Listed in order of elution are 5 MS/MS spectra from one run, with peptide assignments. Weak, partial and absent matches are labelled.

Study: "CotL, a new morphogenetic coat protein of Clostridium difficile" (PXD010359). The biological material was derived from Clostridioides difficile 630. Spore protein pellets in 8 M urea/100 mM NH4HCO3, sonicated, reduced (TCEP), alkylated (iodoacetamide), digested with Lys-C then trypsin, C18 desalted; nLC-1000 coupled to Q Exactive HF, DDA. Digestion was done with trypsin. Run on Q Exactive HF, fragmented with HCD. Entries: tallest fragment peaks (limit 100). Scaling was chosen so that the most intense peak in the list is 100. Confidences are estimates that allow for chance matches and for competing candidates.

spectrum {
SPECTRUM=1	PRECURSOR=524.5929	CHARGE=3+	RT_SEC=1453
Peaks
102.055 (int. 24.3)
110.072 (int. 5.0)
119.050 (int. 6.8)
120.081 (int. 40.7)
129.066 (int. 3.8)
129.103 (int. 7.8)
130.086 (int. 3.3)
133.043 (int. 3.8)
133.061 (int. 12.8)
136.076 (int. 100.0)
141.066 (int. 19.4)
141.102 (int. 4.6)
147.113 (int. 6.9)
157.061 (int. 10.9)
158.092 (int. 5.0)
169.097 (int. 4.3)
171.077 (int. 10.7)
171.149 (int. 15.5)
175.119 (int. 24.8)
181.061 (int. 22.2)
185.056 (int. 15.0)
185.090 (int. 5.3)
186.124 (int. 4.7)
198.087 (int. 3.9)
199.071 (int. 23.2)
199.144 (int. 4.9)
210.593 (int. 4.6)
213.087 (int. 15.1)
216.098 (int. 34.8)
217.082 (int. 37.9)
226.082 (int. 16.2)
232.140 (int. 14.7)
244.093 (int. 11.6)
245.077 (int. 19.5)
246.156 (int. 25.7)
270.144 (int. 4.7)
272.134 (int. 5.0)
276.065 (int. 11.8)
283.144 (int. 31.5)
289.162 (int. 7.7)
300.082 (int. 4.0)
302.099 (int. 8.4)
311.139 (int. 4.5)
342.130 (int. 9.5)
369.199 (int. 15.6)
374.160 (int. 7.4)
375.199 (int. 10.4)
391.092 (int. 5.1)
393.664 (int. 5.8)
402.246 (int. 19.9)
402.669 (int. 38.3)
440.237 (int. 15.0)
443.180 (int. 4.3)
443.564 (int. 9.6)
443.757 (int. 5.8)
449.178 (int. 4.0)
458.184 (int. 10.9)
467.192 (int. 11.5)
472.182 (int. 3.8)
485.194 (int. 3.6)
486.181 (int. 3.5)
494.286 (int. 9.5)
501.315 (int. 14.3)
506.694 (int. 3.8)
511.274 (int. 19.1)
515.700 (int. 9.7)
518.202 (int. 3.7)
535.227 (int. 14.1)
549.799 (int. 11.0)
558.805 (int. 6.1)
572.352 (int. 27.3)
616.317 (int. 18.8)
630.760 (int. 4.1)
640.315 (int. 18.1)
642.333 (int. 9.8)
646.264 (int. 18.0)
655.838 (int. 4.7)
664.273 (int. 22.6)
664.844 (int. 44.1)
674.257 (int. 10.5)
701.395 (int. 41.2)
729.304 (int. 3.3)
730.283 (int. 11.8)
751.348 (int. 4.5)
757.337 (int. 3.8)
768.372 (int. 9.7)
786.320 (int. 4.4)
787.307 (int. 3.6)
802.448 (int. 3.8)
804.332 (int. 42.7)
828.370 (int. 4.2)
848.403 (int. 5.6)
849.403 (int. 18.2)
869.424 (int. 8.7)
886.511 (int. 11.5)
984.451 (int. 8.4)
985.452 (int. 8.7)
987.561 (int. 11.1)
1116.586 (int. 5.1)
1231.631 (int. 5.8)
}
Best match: NEPDETK[Carbamidomethyl]EAVINR
Est. probability: 90%
PTMs: carbamidomethylation on K7; Formula: C64H106N20O26; Calculated mass: 1570.7587 Da; Residues the ladder does not order: N1-E2
Fragment annotation: 102.06 is immonium E, 158.09 is y1-NH3+, 175.12 is y1+, 216.10 is a2+, 226.08 is b2-H2O+, 244.09 is b2+, 272.13 is y2-NH3+, 289.16 is y2+, 342.13 is internal-EPD, 402.25 is y3+, 443.18 is internal-PDET, 443.56 is y11+++, 443.76 is y7++, 494.29 is y8++, 501.32 is y4+, 549.80 is y9-H2O++, 558.81 is y9++, 572.35 is y5+, 616.32 is y10++, 655.84 is y11-H2O++, 664.84 is y11++, 701.40 is y6+, 757.34 is internal-PDETK[Carbamidomethyl]E, 886.51 is y7+, 987.56 is y8+, 1231.63 is y10+

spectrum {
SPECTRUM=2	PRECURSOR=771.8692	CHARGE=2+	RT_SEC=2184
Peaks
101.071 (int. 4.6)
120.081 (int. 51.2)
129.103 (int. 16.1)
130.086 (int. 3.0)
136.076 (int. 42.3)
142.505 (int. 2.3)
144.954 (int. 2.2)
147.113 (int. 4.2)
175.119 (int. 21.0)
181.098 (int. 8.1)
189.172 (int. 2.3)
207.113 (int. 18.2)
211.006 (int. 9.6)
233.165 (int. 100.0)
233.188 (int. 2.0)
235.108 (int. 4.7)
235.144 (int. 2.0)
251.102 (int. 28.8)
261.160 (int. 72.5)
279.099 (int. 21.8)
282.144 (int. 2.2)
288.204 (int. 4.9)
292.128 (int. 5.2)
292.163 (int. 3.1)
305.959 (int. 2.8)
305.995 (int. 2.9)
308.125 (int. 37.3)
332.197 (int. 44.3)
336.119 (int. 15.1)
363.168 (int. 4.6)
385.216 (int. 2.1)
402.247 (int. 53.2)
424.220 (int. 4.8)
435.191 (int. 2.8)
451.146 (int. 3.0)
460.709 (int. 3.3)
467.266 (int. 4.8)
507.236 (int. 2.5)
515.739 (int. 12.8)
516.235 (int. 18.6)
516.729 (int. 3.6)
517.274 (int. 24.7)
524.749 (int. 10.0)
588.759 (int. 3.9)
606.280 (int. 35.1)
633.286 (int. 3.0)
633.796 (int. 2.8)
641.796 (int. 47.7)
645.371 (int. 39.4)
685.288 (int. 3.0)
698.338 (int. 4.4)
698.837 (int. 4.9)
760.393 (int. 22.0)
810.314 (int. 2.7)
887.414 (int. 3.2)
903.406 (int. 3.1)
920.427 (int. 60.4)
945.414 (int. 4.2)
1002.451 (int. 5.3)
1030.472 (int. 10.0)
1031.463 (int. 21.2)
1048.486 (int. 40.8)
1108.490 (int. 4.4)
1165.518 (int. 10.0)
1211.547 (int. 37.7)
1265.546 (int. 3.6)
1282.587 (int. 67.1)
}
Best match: FIAYQC[Carbamidomethyl]DKN[Deamidated]NLR
Est. probability: 99%
PTMs: carbamidomethylation on C6 and deamidation on N9; Formula: C67H103N19O21S; Calculated mass: 1541.7297 Da; Residues the ladder does not order: none
Fragment annotation: 101.07 is immonium Q, 120.08 is immonium F, 136.08 is immonium Y, 175.12 is y1+, 207.11 is internal-AY-CO, 233.17 is a2+, 235.11 is internal-AY, 261.16 is b2+, 288.20 is y2+, 292.13 is internal-YQ, 332.20 is b3+, 363.17 is internal-AYQ, 385.22 is y3-NH3+, 402.25 is y3+, 515.74 is y8-H2O++, 516.24 is y8-NH3++, 517.27 is y4+, 524.75 is y8++, 606.28 is y9++, 633.29 is y10-NH3++, 641.80 is y10++, 645.37 is y5+, 698.34 is y11++, 698.84 is y11++ isotope, 760.39 is y6+, 903.41 is y7-NH3+, 920.43 is y7+, 1030.47 is y8-H2O+, 1031.46 is y8-NH3+, 1048.49 is y8+, 1211.55 is y9+, 1282.59 is y10+

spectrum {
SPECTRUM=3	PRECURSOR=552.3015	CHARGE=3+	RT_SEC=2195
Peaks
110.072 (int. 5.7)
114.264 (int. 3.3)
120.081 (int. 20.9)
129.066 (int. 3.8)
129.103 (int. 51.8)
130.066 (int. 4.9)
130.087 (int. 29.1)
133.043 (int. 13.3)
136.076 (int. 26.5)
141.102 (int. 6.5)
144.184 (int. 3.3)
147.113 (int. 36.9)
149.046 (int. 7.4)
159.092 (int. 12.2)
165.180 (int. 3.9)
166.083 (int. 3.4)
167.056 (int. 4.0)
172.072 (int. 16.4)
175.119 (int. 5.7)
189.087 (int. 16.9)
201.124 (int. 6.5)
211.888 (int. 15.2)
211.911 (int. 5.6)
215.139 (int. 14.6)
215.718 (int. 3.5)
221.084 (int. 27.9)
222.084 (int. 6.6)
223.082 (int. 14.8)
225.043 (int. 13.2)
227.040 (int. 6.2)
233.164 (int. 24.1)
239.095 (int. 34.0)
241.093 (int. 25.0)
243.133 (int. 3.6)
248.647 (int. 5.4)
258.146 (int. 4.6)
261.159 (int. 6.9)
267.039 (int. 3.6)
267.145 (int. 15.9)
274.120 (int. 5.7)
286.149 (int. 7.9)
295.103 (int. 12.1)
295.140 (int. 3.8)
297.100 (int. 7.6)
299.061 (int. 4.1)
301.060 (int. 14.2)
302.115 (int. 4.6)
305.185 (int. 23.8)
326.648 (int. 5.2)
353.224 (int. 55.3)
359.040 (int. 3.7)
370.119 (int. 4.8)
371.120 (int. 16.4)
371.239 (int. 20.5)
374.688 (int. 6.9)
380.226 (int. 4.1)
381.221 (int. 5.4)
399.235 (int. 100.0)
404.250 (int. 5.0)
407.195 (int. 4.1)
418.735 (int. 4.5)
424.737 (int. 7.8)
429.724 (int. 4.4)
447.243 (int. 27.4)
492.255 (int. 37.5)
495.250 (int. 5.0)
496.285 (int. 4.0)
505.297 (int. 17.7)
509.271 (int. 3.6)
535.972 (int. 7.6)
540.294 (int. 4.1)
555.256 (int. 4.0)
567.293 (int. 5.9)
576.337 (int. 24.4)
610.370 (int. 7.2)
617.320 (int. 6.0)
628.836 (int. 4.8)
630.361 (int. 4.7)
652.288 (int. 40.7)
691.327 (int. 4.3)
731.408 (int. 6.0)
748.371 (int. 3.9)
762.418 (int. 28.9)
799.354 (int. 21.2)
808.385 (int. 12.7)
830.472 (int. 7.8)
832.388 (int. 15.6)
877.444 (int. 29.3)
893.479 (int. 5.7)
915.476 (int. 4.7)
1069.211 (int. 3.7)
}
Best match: RELPPK[Carbamidomethyl]DWATVGTK
Est. probability: 75%
Competing matches: another sequence or form, probability 25%
Fragment annotation: 129.10 is y1-H2O+, 130.09 is y1-NH3+, 147.11 is y1+, 159.09 is immonium W, 248.65 is b4++, 258.15 is internal-TVG, 286.15 is b2+, 305.19 is y3+, 371.24 is a3+, 380.23 is internal-PPK[Carbamidomethyl], 381.22 is b3-H2O+, 399.24 is b3+, 404.25 is y4+, 447.24 is b7++, 496.29 is b4+, 505.30 is y5+, 540.29 is b8++, 567.29 is b9-NH3++, 576.34 is y6+, 617.32 is b10-H2O++, 628.84 is y11++, 762.42 is y7+, 877.44 is y8+, 893.48 is b7+

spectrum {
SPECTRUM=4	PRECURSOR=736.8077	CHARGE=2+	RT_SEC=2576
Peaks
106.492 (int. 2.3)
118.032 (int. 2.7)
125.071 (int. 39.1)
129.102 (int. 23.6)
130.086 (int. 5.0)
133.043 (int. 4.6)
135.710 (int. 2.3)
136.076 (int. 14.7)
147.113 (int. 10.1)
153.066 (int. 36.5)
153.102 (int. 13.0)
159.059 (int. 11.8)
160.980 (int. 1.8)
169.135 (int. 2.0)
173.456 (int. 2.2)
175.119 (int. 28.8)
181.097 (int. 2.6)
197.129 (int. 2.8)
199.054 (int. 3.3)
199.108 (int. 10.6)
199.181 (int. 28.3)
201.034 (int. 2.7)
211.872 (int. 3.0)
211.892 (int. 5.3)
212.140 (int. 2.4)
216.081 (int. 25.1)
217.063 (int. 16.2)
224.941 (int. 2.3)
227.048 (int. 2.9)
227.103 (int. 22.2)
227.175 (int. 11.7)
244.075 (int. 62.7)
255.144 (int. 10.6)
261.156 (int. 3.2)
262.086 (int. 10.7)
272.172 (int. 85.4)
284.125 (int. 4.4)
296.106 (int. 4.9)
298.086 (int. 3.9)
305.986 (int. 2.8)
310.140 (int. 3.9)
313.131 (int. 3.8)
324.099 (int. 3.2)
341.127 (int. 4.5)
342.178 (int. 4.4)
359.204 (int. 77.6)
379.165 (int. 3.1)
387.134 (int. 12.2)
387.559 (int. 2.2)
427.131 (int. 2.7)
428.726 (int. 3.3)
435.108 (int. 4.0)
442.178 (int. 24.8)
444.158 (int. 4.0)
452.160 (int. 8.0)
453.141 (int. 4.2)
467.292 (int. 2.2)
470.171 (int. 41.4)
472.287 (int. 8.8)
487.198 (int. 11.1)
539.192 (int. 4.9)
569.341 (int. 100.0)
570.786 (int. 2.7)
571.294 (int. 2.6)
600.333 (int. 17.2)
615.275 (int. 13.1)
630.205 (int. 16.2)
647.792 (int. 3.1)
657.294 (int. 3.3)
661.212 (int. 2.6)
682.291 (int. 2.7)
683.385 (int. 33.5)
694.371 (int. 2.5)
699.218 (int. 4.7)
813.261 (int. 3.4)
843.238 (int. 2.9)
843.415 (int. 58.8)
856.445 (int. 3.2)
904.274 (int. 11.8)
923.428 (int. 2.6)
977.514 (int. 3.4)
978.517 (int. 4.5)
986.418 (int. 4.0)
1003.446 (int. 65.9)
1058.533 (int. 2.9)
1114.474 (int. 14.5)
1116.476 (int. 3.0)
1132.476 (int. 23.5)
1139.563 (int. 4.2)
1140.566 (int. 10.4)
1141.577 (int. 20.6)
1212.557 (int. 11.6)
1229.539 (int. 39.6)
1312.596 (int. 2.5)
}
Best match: [Delta:H(2)C(2)]-C[Carbamidomethyl]GPEC[Carbamidomethyl]C[Carbamidomethyl]NPISPR
Est. probability: 85%
Competing matches: another sequence or form, probability 15%
PTMs: an acetaldehyde adduct on the N-terminus, carbamidomethylation on C1, carbamidomethylation on C5 and carbamidomethylation on C6; Calculated mass: 1471.6006 Da; Residues the ladder does not order: C1-G2
Fragment annotation: 133.04 is immonium C(cam), 159.06 is a1+, 175.12 is y1+, 199.11 is internal-PE-CO, 216.08 is a2+, 227.10 is internal-PE, 244.08 is b2+, 255.14 is y2-NH3+, 272.17 is y2+, 284.13 is internal-GPE, 313.13 is a3+, 341.13 is b3+, 342.18 is y3-NH3+, 359.20 is y3+, 387.13 is internal-PEC[Carbamidomethyl], 435.11 is internal-C[Carbamidomethyl]C[Carbamidomethyl]N, 442.18 is a4+, 444.16 is internal-GPEC[Carbamidomethyl], 452.16 is b4-H2O+, 470.17 is b4+, 472.29 is y4+, 569.34 is y5+, 615.28 is y10++, 630.21 is b5+, 683.39 is y6+, 843.42 is y7+, 904.27 is b7+, 986.42 is y8-NH3+, 1003.45 is y8+, 1114.47 is y9-H2O+, 1229.54 is y10+

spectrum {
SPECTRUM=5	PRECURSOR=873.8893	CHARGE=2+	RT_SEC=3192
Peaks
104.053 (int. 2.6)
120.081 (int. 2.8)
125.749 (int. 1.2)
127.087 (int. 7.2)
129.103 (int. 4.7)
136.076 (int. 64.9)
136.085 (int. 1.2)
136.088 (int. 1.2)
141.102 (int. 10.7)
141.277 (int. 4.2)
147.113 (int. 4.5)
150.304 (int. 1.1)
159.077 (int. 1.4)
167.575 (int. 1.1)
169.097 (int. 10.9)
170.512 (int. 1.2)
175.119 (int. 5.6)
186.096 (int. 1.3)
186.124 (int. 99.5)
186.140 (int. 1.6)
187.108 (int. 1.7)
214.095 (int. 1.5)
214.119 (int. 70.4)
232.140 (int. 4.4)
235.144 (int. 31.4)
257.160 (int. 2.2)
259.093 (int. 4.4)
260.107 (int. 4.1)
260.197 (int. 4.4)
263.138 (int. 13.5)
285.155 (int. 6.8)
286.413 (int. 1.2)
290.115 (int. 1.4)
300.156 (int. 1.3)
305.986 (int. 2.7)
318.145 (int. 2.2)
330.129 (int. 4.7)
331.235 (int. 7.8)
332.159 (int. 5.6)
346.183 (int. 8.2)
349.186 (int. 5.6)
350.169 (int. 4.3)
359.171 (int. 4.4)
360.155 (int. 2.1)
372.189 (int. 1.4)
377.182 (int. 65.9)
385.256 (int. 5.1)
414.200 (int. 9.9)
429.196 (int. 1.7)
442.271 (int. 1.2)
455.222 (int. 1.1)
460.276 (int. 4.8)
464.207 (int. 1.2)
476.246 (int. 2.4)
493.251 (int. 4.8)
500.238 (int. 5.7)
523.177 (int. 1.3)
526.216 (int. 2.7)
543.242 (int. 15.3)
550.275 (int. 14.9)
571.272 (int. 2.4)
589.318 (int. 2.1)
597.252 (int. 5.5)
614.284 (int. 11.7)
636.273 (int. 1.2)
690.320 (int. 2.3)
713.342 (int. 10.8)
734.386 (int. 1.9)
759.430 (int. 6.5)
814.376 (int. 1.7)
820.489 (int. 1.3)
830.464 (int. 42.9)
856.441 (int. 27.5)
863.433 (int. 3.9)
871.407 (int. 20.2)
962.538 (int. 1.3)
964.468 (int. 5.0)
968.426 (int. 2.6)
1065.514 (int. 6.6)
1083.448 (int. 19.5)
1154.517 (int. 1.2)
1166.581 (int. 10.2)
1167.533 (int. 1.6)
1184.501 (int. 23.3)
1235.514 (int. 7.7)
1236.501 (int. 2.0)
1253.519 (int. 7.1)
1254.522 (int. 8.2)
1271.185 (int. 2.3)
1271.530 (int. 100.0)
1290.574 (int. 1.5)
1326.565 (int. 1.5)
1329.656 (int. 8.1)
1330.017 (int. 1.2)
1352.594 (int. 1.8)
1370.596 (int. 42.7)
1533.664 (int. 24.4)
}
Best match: NVYVSTDD[Dehydrated]GTYGFNGR
Est. probability: 60%
Competing matches: NVYVSTD[Dehydrated]DGTYGFNGR, probability 30%
Positional isomers that this scan does not fully resolve.
Fragment annotation, assuming the first: 120.08 is immonium F, 136.08 is immonium Y, 159.08 is internal-GT, 169.10 is internal-VS-H2O, 175.12 is y1+, 186.12 is a2+, 187.11 is internal-VS, 214.12 is b2+, 232.14 is y2+, 235.14 is internal-VY-CO, 263.14 is internal-VY, 332.16 is internal-YVS-H2O, 346.18 is y3+, 349.19 is a3+, 350.17 is internal-YVS, 359.17 is b3-H2O+, 360.16 is b3-NH3+, 377.18 is b3+, 476.25 is b4+, 493.25 is y4+, 550.28 is y5+, 636.27 is y12++, 713.34 is y6+, 814.38 is y7+, 871.41 is y8+, 968.43 is y9+, 1083.45 is y10+, 1184.50 is y11+, 1253.52 is y12-H2O+, 1254.52 is b12+, 1271.53 is y12+, 1352.59 is y13-H2O+, 1370.60 is y13+, 1533.66 is y14+